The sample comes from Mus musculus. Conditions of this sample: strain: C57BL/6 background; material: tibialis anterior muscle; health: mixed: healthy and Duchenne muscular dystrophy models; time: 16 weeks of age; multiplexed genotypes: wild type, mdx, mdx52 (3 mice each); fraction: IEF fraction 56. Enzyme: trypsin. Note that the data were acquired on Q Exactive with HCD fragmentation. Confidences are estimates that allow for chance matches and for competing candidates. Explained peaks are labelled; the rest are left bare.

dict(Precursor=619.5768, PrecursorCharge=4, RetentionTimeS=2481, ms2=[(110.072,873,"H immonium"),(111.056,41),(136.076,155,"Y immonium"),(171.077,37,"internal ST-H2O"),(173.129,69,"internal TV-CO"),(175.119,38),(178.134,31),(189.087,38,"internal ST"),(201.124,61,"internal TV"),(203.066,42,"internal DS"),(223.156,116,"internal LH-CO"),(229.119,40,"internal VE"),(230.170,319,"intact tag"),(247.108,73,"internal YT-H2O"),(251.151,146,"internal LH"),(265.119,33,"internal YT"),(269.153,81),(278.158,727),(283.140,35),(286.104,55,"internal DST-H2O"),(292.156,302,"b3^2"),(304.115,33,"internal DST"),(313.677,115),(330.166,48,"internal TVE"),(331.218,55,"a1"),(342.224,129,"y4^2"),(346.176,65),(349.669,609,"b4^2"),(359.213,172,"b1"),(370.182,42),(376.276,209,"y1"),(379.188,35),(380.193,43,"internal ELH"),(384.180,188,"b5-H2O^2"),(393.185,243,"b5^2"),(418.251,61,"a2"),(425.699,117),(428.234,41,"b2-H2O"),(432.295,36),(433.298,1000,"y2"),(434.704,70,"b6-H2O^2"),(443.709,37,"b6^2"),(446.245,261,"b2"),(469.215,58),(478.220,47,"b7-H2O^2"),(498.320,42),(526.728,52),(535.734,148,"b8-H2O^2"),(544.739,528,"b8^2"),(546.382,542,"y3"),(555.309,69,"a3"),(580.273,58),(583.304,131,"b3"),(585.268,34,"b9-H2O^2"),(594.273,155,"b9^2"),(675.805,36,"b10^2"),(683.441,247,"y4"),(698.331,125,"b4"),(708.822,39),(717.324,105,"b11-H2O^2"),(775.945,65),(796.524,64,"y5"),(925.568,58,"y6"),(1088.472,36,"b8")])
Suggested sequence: [TMT6plex]-ESHDSTSN[Deamidated]VYTVELHIGK[TMT6plex], probability 98%
Modifications: a TMT 6/10/11-plex tag on the N-terminus, deamidation on N8 and a TMT 6/10/11-plex tag on K18
Monoisotopic mass: 2474.2695 Da
Mass error: +3.5 ppm
Intensity explained: 82%
Cleavages seen: 15 of 17
Source protein: Myosin-binding protein C, fast-type (Mybpc2, Q5XKE0)
Position in protein: 104-121
Protein's organism: Mus musculus
Observed mass: 2474.278 Da
Residues whose order the peaks leave open: S7-N8, T11-V12